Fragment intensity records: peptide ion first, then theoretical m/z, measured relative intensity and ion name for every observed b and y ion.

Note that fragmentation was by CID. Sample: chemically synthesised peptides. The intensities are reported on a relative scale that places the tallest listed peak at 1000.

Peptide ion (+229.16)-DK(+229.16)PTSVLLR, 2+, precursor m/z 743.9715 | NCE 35
345.197 60 (b1)
401.287 10 (y3)
494.297 30 (b5++)
543.832 100 (b6++)
571.877 1000 (y8++)
587.388 10 (y5)
600.374 160 (b7++)
656.916 100 (b8++)
702.455 50 (b2)
785.488 80 (y7)
987.588 30 (b5)
1086.656 20 (b6)
1142.746 70 (y8)
1199.740 30 (b7)
1312.824 70 (b8)

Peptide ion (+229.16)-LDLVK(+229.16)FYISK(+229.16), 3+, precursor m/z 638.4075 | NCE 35
343.254 80 (b1)
376.276 100 (y1)
458.281 500 (b2)
463.308 330 (y2)
514.349 250 (b5++)
571.365 100 (b3)
576.392 270 (y3)
587.884 450 (b6++)
622.394 240 (y6++)
669.415 530 (b7++)
670.434 200 (b4)
671.929 130 (y7++)
725.957 340 (b8++)
728.471 1000 (y8++)
739.455 230 (y4)
769.473 110 (b9++)
785.984 370 (y9++)
886.524 180 (y5)
1450.907 20 (b8)

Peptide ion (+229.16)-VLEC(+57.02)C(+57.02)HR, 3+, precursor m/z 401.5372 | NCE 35
175.119 800 (y1)
312.178 400 (y2)
316.623 800 (y4++)
329.239 400 (b1)
381.145 1000 (y5++)
442.323 800 (b2)
472.209 600 (y3)
514.746 400 (b6++)
571.365 600 (b3)
632.239 400 (y4)

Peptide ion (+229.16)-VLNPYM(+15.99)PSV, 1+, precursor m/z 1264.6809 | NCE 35
442.323 70 (b2)
556.366 350 (b3)
653.418 40 (b4)
709.323 80 (y6)
816.482 360 (b5)
823.365 50 (y7)
936.450 30 (y8)
963.517 1000 (b6)
1060.570 30 (b7)
1147.602 90 (b8)

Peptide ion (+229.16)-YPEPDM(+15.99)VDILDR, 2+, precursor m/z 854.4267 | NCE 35
365.708 333 (y6++)
393.234 1000 (b1)
403.230 24 (y3)
490.286 24 (b2)
516.314 857 (y4)
545.266 48 (y9++)
619.329 595 (b3)
631.341 71 (y5)
658.314 119 (y11++)
716.382 95 (b4)
730.409 71 (y6)
831.409 833 (b5)
877.445 286 (y7)
978.444 24 (b6)
992.472 71 (y8)
1077.512 71 (b7)
1089.525 310 (y9)
1192.539 405 (b8)
1305.623 48 (b9)
1315.620 738 (y11)
1418.708 24 (b10)
1533.734 238 (b11)

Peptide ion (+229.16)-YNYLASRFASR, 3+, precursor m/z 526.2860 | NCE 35
175.119 132 (y1)
240.632 11 (y4++)
262.151 44 (y2)
318.682 22 (y5++)
333.188 88 (y3)
362.198 44 (y6++)
393.234 88 (b1)
397.717 77 (y7++)
454.259 55 (y8++)
480.257 461 (y4)
507.276 670 (b2)
535.791 220 (y9++)
549.301 297 (b7++)
592.812 154 (y10++)
622.835 110 (b8++)
636.358 33 (y5)
658.353 275 (b9++)
670.340 1000 (b3)
701.869 835 (b10++)
723.390 33 (y6)
783.424 275 (b4)
794.427 22 (y7)
854.461 143 (b5)
941.493 33 (b6)

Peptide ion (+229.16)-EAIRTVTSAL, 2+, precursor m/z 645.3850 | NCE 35
203.139 20 (y2)
359.213 260 (b1)
391.219 30 (y4)
400.745 110 (b5++)
430.250 150 (b2)
450.279 90 (b6++)
500.803 90 (b7++)
543.334 220 (b3)
544.319 370 (b8++)
579.838 1000 (b9++)
591.335 10 (y6)
699.435 50 (b4)
747.436 90 (y7)
800.483 20 (b5)
860.520 100 (y8)
899.551 60 (b6)
931.557 330 (y9)
1000.599 50 (b7)
1087.631 50 (b8)
1158.668 40 (b9)

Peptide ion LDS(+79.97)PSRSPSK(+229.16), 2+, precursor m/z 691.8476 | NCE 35
376.276 90 (y1)
402.250 80 (y5++)
445.766 120 (y6++)
463.308 40 (y2)
494.293 1000 (y7++)
504.213 30 (b9++)
560.361 330 (y3)
577.792 940 (y8++)
580.201 10 (b5)
635.306 300 (y9++)
647.393 430 (y4)
736.303 180 (b6)
803.494 50 (y5)
823.335 100 (b7)
987.578 20 (y7)
1007.419 20 (b9)
1154.577 20 (y8)

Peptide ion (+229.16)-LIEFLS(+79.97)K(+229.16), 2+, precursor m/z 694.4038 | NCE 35
343.254 580 (b1)
376.276 1000 (y1)
402.217 60 (y4++)
456.338 500 (b2)
466.738 30 (y5++)
523.280 100 (y6++)
543.274 160 (y2)
585.381 660 (b3)
656.358 220 (y3)
732.449 280 (b4)
803.427 190 (y4)
845.533 340 (b5)
932.469 250 (y5)
1012.532 90 (b6)
1045.553 320 (y6)

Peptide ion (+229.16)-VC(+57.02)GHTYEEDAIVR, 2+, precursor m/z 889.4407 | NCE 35
274.187 30 (y2)
329.239 170 (b1)
387.271 30 (y3)
416.214 20 (y7++)
458.309 1000 (y4)
489.269 100 (b2)
538.755 90 (b7++)
546.291 110 (b3)
573.336 270 (y5)
603.277 50 (b8++)
645.310 100 (y11++)
660.790 370 (b9++)
683.350 200 (b4)
696.309 570 (b10++)
702.378 290 (y6)
725.325 40 (y12++)
752.851 30 (b11++)
784.397 200 (b5)
802.385 90 (b12++)
831.421 150 (y7)
947.461 50 (b6)
994.484 250 (y8)
1076.503 290 (b7)
1095.532 310 (y9)
1205.546 230 (b8)
1232.591 110 (y10)
1289.612 180 (y11)
1320.573 910 (b9)
1391.610 60 (b10)
1449.643 340 (y12)
1504.694 70 (b11)
1603.762 160 (b12)

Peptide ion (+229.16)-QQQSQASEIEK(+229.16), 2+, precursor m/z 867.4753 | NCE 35
358.229 230 (b1)
376.276 320 (y1)
417.742 30 (y5++)
453.261 20 (y6++)
486.287 190 (b2)
505.318 230 (y2)
517.290 20 (y7++)
560.806 10 (y8++)
614.346 230 (b3)
618.402 330 (y3)
624.835 30 (y9++)
688.865 80 (y10++)
701.378 180 (b4)
747.445 260 (y4)
829.437 380 (b5)
834.477 1000 (y5)
900.474 210 (b6)
905.514 320 (y6)
987.506 130 (b7)
1033.573 190 (y7)
1116.548 430 (b8)
1120.605 410 (y8)
1229.632 210 (b9)
1248.663 150 (y9)
1358.675 410 (b10)
1376.722 260 (y10)

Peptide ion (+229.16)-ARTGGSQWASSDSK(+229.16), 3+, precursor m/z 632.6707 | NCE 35
229.158 10 (b2++)
301.207 10 (b1)
308.192 20 (b4++)
336.703 10 (b5++)
376.276 150 (y1)
380.219 40 (b6++)
444.248 220 (b7++)
457.308 20 (b2)
463.308 690 (y2)
505.261 30 (y7++)
537.288 530 (b8++)
558.356 90 (b3)
569.291 60 (y8++)
572.807 820 (b9++)
578.335 250 (y3)
612.807 100 (y9++)
615.378 280 (b4)
616.323 430 (b10++)
641.317 20 (y10++)
659.839 60 (b11++)
665.367 260 (y4)
669.828 30 (y11++)
672.399 30 (b5)
717.352 1000 (b12++)
720.352 20 (y12++)
752.399 610 (y5)
759.431 30 (b6)
760.868 70 (b13++)
798.402 20 (y13++)
823.436 260 (y6)
887.490 170 (b7)
1009.515 50 (y7)
1073.569 40 (b8)
1144.606 30 (b9)
1433.697 20 (b12)

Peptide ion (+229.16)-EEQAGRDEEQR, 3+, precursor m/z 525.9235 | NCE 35
175.119 30 (y1)
303.178 320 (y2)
359.213 30 (b1)
432.220 60 (y3)
450.740 40 (b6++)
480.728 10 (y8++)
488.255 100 (b2)
508.254 230 (b7++)
544.758 90 (y9++)
561.263 80 (y4)
572.775 210 (b8++)
609.279 50 (y10++)
616.314 70 (b3)
637.297 1000 (b9++)
676.290 60 (y5)
687.351 90 (b4)
701.326 210 (b10++)
744.373 20 (b5)